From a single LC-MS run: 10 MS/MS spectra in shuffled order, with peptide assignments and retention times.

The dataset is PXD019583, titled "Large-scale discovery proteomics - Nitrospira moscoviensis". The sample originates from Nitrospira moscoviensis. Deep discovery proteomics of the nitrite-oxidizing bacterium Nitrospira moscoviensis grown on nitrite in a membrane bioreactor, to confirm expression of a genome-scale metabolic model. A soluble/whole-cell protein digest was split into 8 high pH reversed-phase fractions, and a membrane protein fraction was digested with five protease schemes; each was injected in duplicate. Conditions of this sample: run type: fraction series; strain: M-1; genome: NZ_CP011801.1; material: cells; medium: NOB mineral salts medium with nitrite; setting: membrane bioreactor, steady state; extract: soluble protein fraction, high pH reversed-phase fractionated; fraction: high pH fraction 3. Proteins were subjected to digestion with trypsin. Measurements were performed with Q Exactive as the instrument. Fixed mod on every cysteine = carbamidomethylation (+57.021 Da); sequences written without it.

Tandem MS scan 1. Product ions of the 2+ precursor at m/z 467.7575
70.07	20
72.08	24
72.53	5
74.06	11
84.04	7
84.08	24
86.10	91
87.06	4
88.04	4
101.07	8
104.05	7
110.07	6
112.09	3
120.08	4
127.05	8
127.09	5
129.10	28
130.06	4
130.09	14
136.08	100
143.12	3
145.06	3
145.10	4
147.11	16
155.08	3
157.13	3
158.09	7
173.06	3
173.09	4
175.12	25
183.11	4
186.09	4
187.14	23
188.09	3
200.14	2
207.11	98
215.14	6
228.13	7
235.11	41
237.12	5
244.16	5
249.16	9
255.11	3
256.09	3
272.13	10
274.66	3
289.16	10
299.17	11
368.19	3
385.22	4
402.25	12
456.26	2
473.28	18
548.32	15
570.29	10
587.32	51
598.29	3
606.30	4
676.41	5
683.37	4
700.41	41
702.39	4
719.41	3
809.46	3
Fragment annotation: 175.12 y1 +R, 289.16 y2 +N, 402.25 y3 +L, 473.28 y4 +A, 587.32 y5 +N, 700.41 y6 +L, 235.11 b2 +AY, 158.09 y1-NH3, 272.13 y2-NH3, 385.22 y3-NH3, 456.26 y4-NH3, 570.29 y5-NH3, 683.37 y6-NH3, 207.11 a2, 186.09 internal NA, 200.14 internal LN-CO, 228.13 internal LN, 299.17 internal LNA, 86.10 immonium L/I, 87.06 immonium N, 112.09 immonium R-NH3, 136.08 immonium Y
Sequence: AYLNALNR
Estimated confidence: firm, 99%
Retention time: 34.4 min

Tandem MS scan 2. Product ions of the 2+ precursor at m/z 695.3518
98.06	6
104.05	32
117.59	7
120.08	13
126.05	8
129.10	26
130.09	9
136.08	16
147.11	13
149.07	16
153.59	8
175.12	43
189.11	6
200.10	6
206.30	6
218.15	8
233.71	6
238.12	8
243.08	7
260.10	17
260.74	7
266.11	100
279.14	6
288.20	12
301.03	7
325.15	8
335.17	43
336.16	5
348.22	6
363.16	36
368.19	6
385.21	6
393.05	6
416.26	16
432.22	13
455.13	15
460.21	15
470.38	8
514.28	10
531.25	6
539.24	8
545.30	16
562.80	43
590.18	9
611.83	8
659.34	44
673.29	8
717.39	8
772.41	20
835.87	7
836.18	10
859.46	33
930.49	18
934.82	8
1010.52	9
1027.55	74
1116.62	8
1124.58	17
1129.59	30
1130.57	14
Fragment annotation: 175.12 y1 +R, 288.20 y2 +I, 416.26 y3 +Q, 545.30 y4 +E, 659.34 y5 +N, 859.46 y7 +SI, 930.49 y8 +A, 1027.55 y9 +P, 514.28 y9++, 562.80 y10++ +P, 266.11 b3 +[Gln->pyro-Glu]-QGP, 363.16 b4 +P, 460.21 b5 +P, 531.25 b6 +A, 1010.52 y9-NH3, 238.12 a3, 335.17 a4, 432.22 a5
Sequence: [Gln->pyro-Glu]-QGPPPASINEQIR
Estimated confidence: good, 90%
Retention time: 52.0 min

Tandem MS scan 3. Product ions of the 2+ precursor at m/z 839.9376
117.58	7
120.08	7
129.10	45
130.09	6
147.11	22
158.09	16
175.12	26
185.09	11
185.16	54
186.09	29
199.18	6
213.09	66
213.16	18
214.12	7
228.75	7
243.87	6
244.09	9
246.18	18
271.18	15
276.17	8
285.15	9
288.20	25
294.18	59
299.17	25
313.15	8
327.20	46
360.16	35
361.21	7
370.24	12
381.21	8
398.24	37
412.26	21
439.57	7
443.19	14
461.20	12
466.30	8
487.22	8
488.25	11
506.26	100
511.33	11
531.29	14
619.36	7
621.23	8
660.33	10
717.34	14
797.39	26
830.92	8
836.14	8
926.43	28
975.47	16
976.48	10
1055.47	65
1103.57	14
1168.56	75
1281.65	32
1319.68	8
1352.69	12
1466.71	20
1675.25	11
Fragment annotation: 175.12 y1 +R, 288.20 y2 +I, 531.29 y4 +NE, 660.33 y5 +E, 797.39 y6 +H, 926.43 y7 +E, 1055.47 y8 +E, 1168.56 y9 +I, 1281.65 y10 +L, 1352.69 y11 +A, 1466.71 y12 +N, 213.16 b2 +LV, 327.20 b3 +N, 398.24 b4 +A, 511.33 b5 +L, 158.09 y1-NH3, 271.18 y2-NH3, 381.21 b4-NH3, 185.16 a2, 370.24 a4, 186.09 internal NA, 214.12 internal VN, 244.09 internal EN, 285.15 internal VNA, 299.17 internal NAL, 412.26 internal NALI
Sequence: LVNALIEEHENEIR
Estimated confidence: firm, 99%
Retention time: 50.9 min

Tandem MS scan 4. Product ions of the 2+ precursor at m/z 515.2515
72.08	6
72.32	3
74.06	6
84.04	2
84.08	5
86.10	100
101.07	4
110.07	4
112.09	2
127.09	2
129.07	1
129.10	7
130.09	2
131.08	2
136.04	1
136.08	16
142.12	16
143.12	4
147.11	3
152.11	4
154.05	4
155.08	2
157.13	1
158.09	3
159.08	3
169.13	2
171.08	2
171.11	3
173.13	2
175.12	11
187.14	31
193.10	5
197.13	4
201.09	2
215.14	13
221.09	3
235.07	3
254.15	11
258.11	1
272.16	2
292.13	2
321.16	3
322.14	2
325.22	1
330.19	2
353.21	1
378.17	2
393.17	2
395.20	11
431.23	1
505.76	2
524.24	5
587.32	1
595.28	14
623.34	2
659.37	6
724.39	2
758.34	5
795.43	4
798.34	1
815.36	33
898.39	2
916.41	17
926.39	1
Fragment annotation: 175.12 y1 +R, 395.20 y3 +GY, 524.24 y4 +E, 595.28 y5 +A, 758.34 y6 +Y, 815.36 y7 +G, 916.41 y8 +T, 215.14 b2 +IT, 272.16 b3 +G, 158.09 y1-NH3, 321.16 y2-NH3, 378.17 y3-NH3, 798.34 y7-NH3, 898.39 y8-H2O, 197.13 b2-H2O, 254.15 b3-H2O, 187.14 a2, 131.08 internal TG-CO, 159.08 internal TG, 193.10 internal GY-CO, 201.09 internal AE, 221.09 internal GY, 258.11 internal AEG, 292.13 internal GYA, 322.14 internal TGY, 393.17 internal TGYA, 74.06 immonium T, 84.04 immonium E-H2O, 86.10 immonium L/I, 112.09 immonium R-NH3, 136.08 immonium Y
Sequence: ITGYAEGYR
Estimated confidence: firm, 99%
Retention time: 27.6 min

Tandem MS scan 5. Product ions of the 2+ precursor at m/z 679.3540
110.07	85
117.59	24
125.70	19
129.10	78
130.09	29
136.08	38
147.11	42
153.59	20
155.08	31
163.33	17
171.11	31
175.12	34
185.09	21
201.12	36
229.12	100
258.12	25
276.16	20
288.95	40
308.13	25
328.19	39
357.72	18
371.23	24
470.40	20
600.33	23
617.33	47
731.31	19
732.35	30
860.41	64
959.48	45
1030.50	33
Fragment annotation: 175.12 y1 +R, 617.33 y5, 860.41 y7 +QD, 959.48 y8 +V, 229.12 b2 +VE, 328.19 b3 +V, 201.12 a2
Sequence: VEVAVQDSQVQR
Estimated confidence: firm, 99%
Retention time: 29.2 min

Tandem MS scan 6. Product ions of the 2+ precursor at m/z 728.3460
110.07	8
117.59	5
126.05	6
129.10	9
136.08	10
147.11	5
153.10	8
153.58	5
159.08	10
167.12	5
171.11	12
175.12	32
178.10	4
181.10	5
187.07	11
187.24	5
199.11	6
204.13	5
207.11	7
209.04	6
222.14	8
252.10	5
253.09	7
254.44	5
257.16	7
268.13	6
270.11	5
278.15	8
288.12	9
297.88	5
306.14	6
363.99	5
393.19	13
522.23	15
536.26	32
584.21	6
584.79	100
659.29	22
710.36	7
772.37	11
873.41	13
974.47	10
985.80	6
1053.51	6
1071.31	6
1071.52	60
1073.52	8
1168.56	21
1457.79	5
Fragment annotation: 175.12 y1 +R, 393.19 y3 +SM, 522.23 y4 +E, 659.29 y5 +H, 772.37 y6 +L, 873.41 y7 +T, 974.47 y8 +T, 1071.52 y9 +P, 536.26 y9++, 584.79 y10++ +P, 187.07 b2 +AD, 288.12 b3 +T, 1053.51 y9-H2O, 270.11 b3-H2O, 159.08 a2, 171.11 internal TP-CO, 181.10 internal TP-H2O, 199.11 internal TP, 110.07 immonium H
Sequence: ADTPPTTLHESMR
Estimated confidence: firm, 99%
Retention time: 27.5 min

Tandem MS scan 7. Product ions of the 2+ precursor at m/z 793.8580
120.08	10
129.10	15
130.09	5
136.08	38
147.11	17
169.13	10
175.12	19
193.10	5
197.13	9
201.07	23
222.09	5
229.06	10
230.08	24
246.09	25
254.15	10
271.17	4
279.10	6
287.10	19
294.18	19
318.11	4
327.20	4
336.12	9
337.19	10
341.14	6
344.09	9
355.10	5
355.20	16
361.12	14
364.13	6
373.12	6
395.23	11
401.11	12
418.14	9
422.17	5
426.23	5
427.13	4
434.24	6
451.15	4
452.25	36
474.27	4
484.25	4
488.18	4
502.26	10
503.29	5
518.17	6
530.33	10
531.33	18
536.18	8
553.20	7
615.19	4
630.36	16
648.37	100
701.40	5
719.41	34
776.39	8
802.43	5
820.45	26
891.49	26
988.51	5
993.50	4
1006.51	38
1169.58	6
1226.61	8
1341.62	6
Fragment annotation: 147.11 y1 +K, 294.18 y2 +F, 395.23 y3 +T, 452.25 y4 +G, 648.37 y6 +PV, 719.41 y7 +A, 820.45 y8 +T, 891.49 y9 +A, 1006.51 y10 +D, 1169.58 y11 +Y, 1226.61 y12 +G, 1341.62 y13 +D, 246.09 b2 +MN, 361.12 b3 +D, 418.14 b4 +G, 129.10 y1-H2O, 130.09 y1-NH3, 434.24 y4-H2O, 630.36 y6-H2O, 701.40 y7-H2O, 988.51 y10-H2O, 229.06 b2-NH3, 344.09 b3-NH3, 401.11 b4-NH3, 169.13 internal PV-CO, 197.13 internal PV, 230.08 internal ND, 254.15 internal PVG, 279.10 internal YD, 287.10 internal NDG, 336.12 internal DGY, 355.20 internal PVGT, 451.15 internal DGYD, 502.26 internal PVGTF, 120.08 immonium F, 136.08 immonium Y
Sequence: MNDGYDATAPVGTFK
Estimated confidence: firm, 99%
Retention time: 51.9 min

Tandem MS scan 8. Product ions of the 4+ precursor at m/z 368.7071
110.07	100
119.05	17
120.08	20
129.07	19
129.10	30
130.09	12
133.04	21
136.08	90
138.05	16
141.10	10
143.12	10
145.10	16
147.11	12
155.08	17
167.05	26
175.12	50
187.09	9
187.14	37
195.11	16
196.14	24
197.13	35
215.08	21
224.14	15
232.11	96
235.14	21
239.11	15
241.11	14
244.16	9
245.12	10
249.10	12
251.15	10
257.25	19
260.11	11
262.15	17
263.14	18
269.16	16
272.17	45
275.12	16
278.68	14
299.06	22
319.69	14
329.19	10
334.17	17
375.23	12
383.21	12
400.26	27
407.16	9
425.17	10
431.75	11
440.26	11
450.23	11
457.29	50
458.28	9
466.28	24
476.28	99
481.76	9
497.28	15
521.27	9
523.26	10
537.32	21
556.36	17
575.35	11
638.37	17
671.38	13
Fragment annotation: 147.11 y1 +K, 244.16 y2 +P, 400.26 y3 +R, 457.29 y4 +G, 556.36 y5 +V, 278.68 y5++, 671.38 y6 +D, 129.10 y1-H2O, 130.09 y1-NH3, 440.26 y4-NH3, 481.76 y9-H2O++, 224.14 b2-H2O, 425.17 internal HTAD, 110.07 immonium H
Sequence: QIIHHTADVGRPK
Estimated confidence: firm, 99%
Retention time: 11.0 min

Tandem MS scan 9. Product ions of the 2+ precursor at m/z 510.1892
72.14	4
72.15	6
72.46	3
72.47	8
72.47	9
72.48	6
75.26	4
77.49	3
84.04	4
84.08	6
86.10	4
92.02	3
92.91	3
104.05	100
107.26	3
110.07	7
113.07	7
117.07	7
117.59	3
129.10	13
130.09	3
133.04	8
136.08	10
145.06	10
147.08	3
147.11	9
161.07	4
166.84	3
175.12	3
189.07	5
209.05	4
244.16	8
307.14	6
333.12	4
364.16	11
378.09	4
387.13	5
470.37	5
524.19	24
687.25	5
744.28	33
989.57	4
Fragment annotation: 147.11 y1 +K, 307.14 y2 +C, 364.16 y3 +G, 524.19 y4 +C, 687.25 y5 +Y, 744.28 y6 +G, 145.06 b2 +SG, 333.12 b4 +MG, 129.10 y1-H2O, 130.09 y1-NH3, 117.07 a2, 161.07 internal GM-CO, 189.07 internal GM, 378.09 internal CGC, 84.08 immonium K-NH3, 104.05 immonium M, 133.04 immonium C(cam), 136.08 immonium Y
Sequence: SGMGYCGCK
Estimated confidence: firm, 99%
Retention time: 13.8 min

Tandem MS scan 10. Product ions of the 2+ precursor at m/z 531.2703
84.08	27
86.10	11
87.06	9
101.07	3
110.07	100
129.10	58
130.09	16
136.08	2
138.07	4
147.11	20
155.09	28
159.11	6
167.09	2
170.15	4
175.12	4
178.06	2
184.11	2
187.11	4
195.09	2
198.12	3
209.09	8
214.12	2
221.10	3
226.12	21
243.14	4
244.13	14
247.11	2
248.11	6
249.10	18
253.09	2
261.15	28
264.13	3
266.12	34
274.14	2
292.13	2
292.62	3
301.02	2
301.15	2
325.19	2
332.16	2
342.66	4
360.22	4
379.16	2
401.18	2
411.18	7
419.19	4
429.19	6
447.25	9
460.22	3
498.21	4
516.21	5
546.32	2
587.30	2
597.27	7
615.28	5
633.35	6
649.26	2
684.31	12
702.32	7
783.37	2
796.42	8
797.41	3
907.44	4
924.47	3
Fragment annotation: 147.11 y1 +K, 261.15 y2 +N, 360.22 y3 +V, 447.25 y4 +S, 546.32 y5 +V, 633.35 y6 +S, 796.42 y7 +Y, 924.47 y8 +Q, 266.12 b2 +HQ, 429.19 b3 +Y, 516.21 b4 +S, 615.28 b5 +V, 702.32 b6 +S, 129.10 y1-H2O, 130.09 y1-NH3, 243.14 y2-H2O, 244.13 y2-NH3, 907.44 y8-NH3, 248.11 b2-H2O, 249.10 b2-NH3, 411.18 b3-H2O, 498.21 b4-H2O, 597.27 b5-H2O, 684.31 b6-H2O, 342.66 b6-H2O++, 783.37 b7-H2O, 159.11 internal SV-CO, 187.11 internal SV, 214.12 internal VN, 264.13 internal QY-CO, 274.14 internal SVS, 292.13 internal QY, 301.15 internal SVN, 379.16 internal QYS, 84.08 immonium K-NH3, 87.06 immonium N, 101.07 immonium Q, 110.07 immonium H, 136.08 immonium Y
Sequence: HQYSVSVNK
Estimated confidence: firm, 99%
Retention time: 11.0 min